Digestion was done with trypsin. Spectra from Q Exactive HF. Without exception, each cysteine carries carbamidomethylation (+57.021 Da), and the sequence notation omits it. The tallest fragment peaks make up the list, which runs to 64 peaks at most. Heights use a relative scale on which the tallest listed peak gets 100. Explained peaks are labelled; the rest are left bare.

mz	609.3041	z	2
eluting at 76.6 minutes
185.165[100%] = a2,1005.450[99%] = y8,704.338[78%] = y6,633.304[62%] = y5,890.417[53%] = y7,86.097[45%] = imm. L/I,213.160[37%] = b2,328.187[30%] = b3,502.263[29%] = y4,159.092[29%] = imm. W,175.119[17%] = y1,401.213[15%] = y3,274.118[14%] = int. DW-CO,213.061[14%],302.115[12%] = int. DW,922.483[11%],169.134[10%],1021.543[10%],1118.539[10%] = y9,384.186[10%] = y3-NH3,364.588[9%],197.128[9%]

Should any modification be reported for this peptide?
No modification to report.

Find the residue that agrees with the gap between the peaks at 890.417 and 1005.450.
The difference is 115.033, which corresponds to aspartate (D), residue mass 115.027.

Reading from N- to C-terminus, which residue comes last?
Arginine, written R.

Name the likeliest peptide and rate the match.
1. VLDWAMTPER: high